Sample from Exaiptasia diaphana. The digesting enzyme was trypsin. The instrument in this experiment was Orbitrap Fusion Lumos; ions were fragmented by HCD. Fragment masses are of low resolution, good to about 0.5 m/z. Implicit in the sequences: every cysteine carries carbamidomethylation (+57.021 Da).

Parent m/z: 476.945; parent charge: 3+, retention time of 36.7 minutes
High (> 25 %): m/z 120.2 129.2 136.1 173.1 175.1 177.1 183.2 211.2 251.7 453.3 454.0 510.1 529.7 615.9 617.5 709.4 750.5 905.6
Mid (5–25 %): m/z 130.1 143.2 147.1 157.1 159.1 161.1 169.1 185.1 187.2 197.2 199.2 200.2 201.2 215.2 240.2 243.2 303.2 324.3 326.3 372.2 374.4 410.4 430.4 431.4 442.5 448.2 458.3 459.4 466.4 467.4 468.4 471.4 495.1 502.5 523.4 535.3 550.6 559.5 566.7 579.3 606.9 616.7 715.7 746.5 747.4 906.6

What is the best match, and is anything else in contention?
AEPILPVGSVYKR (prob. 99%)

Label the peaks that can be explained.
immonium Y 136.1
a2 173.1
y1 175.1
b2 201.2
y2 303.2
y8^2+ 453.3
y3 466.4
y9^2+ 510.1
y10^2+ 566.7
y6 709.4
y8 905.6
y8 13C 906.6

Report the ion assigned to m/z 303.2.
That's y2 at m/z 303.2, in other words the last 2 residues (KR), charge 1+.